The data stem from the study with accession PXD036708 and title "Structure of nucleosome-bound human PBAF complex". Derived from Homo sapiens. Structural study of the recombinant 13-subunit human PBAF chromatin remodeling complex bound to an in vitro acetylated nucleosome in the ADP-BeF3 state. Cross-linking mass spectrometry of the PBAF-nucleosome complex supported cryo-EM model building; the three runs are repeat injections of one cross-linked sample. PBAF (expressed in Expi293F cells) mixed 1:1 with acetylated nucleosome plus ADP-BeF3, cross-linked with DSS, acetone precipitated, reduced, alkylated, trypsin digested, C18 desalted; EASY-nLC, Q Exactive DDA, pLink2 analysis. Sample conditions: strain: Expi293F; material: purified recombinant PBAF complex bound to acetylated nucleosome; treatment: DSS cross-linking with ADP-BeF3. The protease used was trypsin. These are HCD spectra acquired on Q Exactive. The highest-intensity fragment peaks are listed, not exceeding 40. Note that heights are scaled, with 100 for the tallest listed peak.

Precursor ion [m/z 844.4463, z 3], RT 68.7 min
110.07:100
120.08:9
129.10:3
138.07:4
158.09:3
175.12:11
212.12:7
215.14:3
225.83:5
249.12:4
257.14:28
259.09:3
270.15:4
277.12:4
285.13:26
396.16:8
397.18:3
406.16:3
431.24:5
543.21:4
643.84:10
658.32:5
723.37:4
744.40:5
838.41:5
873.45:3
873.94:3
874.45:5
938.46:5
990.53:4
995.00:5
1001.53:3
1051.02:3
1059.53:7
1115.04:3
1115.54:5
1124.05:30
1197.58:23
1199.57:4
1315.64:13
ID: [Carbamidomethyl]-TKVSSYPVALIPGQFQEYYKR - 0.20; alternatively TK[Carbamidomethyl]VSSYPVALIPGQFQEYYKR - 0.15
Positional isomers that this scan does not fully resolve.
Assignments (first sequence): [(175.12, "y1"), (1315.64, "y10"), (658.32, "y10^2+"), (723.37, "b6"), (990.53, "b9"), (158.09, "y1-17"), (270.15, "b2-17"), (120.08, "imm F")]